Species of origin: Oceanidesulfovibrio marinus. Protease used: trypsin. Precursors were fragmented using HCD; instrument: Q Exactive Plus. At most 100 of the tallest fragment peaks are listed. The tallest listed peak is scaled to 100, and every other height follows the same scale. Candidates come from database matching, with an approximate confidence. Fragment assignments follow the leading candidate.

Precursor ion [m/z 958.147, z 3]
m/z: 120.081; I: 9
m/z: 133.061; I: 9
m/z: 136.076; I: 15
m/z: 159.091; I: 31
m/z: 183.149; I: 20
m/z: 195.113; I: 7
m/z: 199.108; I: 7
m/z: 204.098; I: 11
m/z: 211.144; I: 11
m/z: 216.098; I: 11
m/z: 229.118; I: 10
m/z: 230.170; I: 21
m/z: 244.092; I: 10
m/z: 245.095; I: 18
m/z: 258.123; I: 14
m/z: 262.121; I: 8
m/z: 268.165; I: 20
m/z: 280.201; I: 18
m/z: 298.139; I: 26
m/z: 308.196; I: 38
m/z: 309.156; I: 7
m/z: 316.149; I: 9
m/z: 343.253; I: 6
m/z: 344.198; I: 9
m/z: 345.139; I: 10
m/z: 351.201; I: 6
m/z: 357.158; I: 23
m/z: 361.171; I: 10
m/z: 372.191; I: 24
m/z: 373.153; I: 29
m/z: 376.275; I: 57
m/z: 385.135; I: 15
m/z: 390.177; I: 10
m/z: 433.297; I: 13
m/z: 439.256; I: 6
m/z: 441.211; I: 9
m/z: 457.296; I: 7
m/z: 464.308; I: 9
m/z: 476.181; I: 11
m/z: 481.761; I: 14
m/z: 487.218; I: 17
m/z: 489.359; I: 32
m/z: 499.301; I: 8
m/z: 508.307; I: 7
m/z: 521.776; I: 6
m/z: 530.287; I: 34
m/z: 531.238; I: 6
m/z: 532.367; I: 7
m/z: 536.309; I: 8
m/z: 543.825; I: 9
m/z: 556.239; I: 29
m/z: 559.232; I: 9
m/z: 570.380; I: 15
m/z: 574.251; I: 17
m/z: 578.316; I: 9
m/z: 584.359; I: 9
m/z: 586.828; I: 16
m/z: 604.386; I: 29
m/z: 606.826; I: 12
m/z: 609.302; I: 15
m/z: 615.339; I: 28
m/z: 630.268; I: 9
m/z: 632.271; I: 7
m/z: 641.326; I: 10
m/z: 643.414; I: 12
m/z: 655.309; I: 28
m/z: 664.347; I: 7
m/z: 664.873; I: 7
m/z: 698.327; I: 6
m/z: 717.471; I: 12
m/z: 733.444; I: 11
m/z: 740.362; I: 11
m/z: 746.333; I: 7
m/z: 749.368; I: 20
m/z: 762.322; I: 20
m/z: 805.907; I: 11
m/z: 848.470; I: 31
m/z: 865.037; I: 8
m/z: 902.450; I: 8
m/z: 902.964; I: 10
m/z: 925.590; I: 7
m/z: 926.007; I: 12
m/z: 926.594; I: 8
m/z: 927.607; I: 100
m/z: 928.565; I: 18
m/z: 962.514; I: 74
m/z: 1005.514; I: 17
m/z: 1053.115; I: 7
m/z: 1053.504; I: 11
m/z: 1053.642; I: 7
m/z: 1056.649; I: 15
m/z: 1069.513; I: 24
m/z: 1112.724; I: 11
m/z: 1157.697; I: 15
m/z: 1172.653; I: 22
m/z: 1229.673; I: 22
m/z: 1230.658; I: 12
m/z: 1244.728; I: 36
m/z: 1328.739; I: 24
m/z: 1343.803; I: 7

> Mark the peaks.
133.061 is y1, 204.098 is y2, 390.177 is y3, 762.322 is y6, 1069.513 is y9, 343.253 is b1, 457.296 is b2, 570.380 is b3, 733.444 is b4, 848.470 is b5, 962.514 is b6, 1172.653 is b8, 1229.673 is b9, 1328.739 is b10, 373.153 is y3-NH3, 698.327 is y6-CH4SO, 1005.514 is y9-CH4SO, 268.165 is int(PLG), 308.196 is int(PPL), 345.139 is int(TNE), 476.181 is int(MTNE), 559.232 is int(PM(+15.99)QW), 630.268 is int(PM(+15.99)QWA), 136.076 is Y immonium, 159.091 is W immonium, 230.170 is cleaved tag

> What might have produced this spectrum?
(+229.16)-LNIYDNPLGVMTNEPPLPM(+15.99)QWAN
Match confidence: 95%

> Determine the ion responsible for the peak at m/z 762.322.
At m/z 762.322 the ion is y6, which denotes the last 6 residues (PMQWAN), charge 1+.

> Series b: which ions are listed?
b1, b2, b3, b4, b5, b6, b8, b9 and b10.